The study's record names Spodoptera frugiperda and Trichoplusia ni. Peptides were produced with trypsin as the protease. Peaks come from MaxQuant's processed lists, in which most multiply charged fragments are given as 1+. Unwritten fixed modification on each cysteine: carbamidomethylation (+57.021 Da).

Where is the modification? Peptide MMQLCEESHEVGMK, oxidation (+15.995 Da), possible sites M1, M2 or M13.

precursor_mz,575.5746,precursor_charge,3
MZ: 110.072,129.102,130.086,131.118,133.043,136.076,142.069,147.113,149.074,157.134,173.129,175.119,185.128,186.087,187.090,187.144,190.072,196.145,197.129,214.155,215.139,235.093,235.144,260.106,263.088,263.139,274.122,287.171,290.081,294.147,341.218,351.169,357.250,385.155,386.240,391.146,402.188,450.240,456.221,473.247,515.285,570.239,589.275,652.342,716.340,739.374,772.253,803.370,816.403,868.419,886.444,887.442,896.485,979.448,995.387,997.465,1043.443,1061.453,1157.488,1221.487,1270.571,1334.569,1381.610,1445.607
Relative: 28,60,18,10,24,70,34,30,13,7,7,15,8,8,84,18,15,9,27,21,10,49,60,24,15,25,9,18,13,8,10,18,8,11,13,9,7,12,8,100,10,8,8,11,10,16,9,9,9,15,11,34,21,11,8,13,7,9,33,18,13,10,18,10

The evidence from b2 at 263.088, y3 at 351.169 and y10 at 1221.487 fits M13 and not M2. Putting the modification on M13 matches b2 at 263.088, y3 at 351.169 and y10 at 1221.487; putting it on M1 does not. With the modification at M13, the peptide reads MMQLCEESHEVGM[Oxidation]K.

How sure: near certain
Assignments:
110.072 → immonium H
129.102 → y1-18
130.086 → y1-17
133.043 → immonium C(cam)
147.113 → y1
235.093 → a2
263.088 → b2
287.171 → y3-64
294.147 → y2
351.169 → y3
386.240 → y4-64
391.146 → b3
402.188 → y7^2
450.240 → y4
515.285 → y5-64
652.342 → y6-64
716.340 → y6
739.374 → y7-64
803.370 → y7
868.419 → y8-64
1043.443 → y9-18
1061.453 → y9
1157.488 → y10-64
1221.487 → y10
1270.571 → y11-64
1334.569 → y11
1445.607 → y12-17